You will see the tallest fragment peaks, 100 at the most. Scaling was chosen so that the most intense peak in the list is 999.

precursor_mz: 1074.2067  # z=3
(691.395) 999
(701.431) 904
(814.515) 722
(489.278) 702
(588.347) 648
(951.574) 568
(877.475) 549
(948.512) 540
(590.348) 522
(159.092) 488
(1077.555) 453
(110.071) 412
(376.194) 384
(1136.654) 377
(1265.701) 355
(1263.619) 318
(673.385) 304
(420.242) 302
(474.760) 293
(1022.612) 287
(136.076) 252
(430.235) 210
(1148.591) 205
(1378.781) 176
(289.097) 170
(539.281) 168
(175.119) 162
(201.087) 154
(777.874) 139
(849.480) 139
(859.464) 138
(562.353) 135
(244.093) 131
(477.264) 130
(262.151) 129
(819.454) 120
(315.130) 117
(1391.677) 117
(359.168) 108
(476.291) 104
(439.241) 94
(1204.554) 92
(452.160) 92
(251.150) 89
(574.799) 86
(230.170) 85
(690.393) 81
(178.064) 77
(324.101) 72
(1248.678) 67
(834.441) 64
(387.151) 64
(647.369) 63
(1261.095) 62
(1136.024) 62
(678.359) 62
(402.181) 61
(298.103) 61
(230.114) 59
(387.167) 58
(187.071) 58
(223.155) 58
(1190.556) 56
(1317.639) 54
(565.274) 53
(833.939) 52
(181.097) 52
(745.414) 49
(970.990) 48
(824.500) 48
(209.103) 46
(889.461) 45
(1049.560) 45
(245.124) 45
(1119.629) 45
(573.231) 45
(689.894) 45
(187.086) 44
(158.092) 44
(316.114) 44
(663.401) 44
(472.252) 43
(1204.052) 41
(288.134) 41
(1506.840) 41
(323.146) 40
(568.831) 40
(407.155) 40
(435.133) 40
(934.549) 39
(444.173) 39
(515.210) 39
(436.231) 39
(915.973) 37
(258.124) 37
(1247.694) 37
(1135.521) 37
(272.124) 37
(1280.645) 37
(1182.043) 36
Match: (+304.21)-DGLTWAEADQYC(+57.02)QLENAHLLVINSR (prob. 99%)
Formula: C134[13C]7H219N37[15N]2O45S
Bonds covered: 24 of 24
From protein: Asialoglycoprotein receptor 2 (Asgr2, P24721)
Taxon: Mus musculus
Neutral mass: 3219.598 Da
Order not shown by the fragments: none
Assigned peaks: Imm-H = 110.071, Imm-Y = 136.076, y1-NH3 = 158.092, Imm-W = 159.092, y1 = 175.119, int AD = 187.071, int AE = 201.087, int AH = 209.103, int HL-CO = 223.155, int DQ = 244.093, y2-NH3 = 245.124, int HL = 251.150, int WA = 258.124, y2 = 262.151, int AEA = 272.124, int TW = 288.134, int C(+57.02)Q = 289.097, int EAD-H2O = 298.103, int ADQ = 315.130, int EAD = 316.114, int NAH = 323.146, int YC(+57.02) = 324.101, y3-NH3 = 359.168, y3 = 376.194, int AEAD = 387.151, int WAE = 387.167, int C(+57.02)QL = 402.181, int DQY = 407.155, b1 = 420.242, int NAHL = 436.231, int EADQ = 444.173, int QYC(+57.02) = 452.160, y4-NH3 = 472.252, y8++ = 476.291, b2 = 477.264, y4 = 489.278, a3 = 562.353, y10++ = 568.831, y5 = 588.347, b3 = 590.348, a4 = 663.401, b4-H2O = 673.385, y12++ = 689.894, b4 = 691.395, y6 = 701.431, y13-NH3++ = 745.414, y7 = 814.515, y14++ = 833.939, y14++ isotope = 834.441, a5 = 849.480, b5-H2O = 859.464, b5 = 877.475, y8-NH3 = 934.549, b6 = 948.512, y8 = 951.574, y16-NH3++ = 970.990, y9 = 1022.612, a7 = 1049.560, b7 = 1077.555, y10-NH3 = 1119.629, y10 = 1136.654, b8 = 1148.591, b18++ = 1204.052, b18++ isotope = 1204.554, y11-H2O = 1247.694, y11-NH3 = 1248.678, b9 = 1263.619, y11 = 1265.701, y12 = 1378.781, b10 = 1391.677, y13 = 1506.840

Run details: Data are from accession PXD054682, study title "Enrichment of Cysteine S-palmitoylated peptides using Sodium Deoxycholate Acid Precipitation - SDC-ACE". Species in the dataset: Acyrthosiphon pisum and Mus musculus. The sample: material: tissue membrane protein fraction (pooled TMT mix of six tissues); tmt channels: kidney, heart, brain, liver, brown adipose tissue, white adipose tissue (2 replicates each), tissue mixture; extract: SDC-ACE enriched de-palmitoylated peptides; method: TMTpro labelling, high pH RP fractionation, Orbitrap Exploris 480, HCD; fraction: high pH fraction 04. Digest: trypsin. Precursor fragmentation: HCD.